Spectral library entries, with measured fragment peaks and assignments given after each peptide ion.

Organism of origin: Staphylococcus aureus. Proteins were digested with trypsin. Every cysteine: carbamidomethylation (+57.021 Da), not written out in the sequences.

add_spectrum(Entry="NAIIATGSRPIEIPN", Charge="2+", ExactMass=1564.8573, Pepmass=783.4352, mz=np.array([1336.768, 1309.762, 1308.780, 1267.694, 1223.670, 1155.617, 1154.629, 1125.626, 1083.579, 1038.592, 982.531, 926.504, 921.405, 746.378, 539.280, 514.298, 442.300, 424.188, 400.163, 361.245, 299.171, 246.181, 246.155, 230.114, 213.085, 210.026, 190.504, 186.087, 184.225, 178.053, 165.353, 160.978, 158.092, 153.126, 152.056, 147.113, 146.907, 136.075, 136.062, 129.102, 120.081, 116.141, 112.051]), intensity=np.array([24, 7, 11, 20, 43, 14, 25, 12, 19, 12, 10, 7, 7, 5, 13, 7, 7, 10, 6, 6, 46, 9, 5, 100, 12, 18, 6, 18, 5, 8, 6, 6, 13, 6, 16, 7, 6, 6, 18, 15, 6, 5, 9]), label=["b13", "", "", "y12", "b12", "", "y11", "", "y10", "", "y9", "", "", "", "", "", "", "", "", "", "b3", "", "", "y2", "y2-NH3", "", "", "b2", "", "", "", "", "a2", "", "", "", "", "", "", "", "", "", ""])
P(correct): 0.99

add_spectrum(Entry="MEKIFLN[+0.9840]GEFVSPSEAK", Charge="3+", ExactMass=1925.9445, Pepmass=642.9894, mz=np.array([1479.677, 1210.583, 1192.572, 1165.547, 1147.533, 1073.562, 1063.514, 1050.517, 1045.491, 993.499, 950.487, 934.462, 932.466, 864.450, 851.438, 803.425, 767.415, 762.424, 717.378, 649.338, 618.310, 600.302, 546.287, 531.278, 518.260, 513.266, 502.337, 502.269, 484.259, 474.346, 472.204, 470.329, 449.165, 434.223, 430.220, 401.169, 389.185, 385.170, 371.228, 347.194, 329.181, 314.134, 309.658, 302.099, 277.120, 266.143, 261.162, 261.090, 258.146, 247.144, 240.136, 233.165, 233.096, 219.149, 218.150, 201.124, 200.140, 199.181, 188.075, 187.108, 185.166, 185.093, 173.056, 147.113]), intensity=np.array([3, 10, 4, 10, 3, 5, 18, 9, 5, 4, 3, 5, 3, 31, 4, 7, 3, 11, 54, 12, 100, 6, 3, 55, 3, 6, 4, 10, 5, 3, 10, 3, 4, 11, 3, 5, 7, 5, 4, 4, 3, 3, 3, 11, 3, 8, 4, 11, 4, 4, 3, 6, 11, 12, 11, 4, 6, 5, 4, 4, 4, 5, 5, 5]), label=["", "b10", "b10-H2O", "y11", "y11-H2O", "", "b9", "y10", "b9-H2O", "y9", "", "b8", "", "y8", "", "", "", "b6", "y7", "b5", "y6", "y6-H2O", "", "y5", "", "y5-H2O", "int. KIFL", "b4", "b4-H2O", "", "", "", "int. N[+0.9840]GEF", "y4", "b7-H2O²⁺", "int. SPSE", "b3", "int. PSEA", "int. EKI", "y3", "y3-H2O", "int. PSE", "y6²⁺", "int. N[+0.9840]GE", "int. EF", "y5²⁺", "int. IF", "b2", "int. EK", "int. FV", "int. EK-H2O", "int. IF-CO", "a2", "int. FV-CO", "y2", "y2-NH3", "y2-H2O", "", "", "int. VS", "", "int. SP", "int. N[+0.9840]G", "y1"])
P(correct): 0.99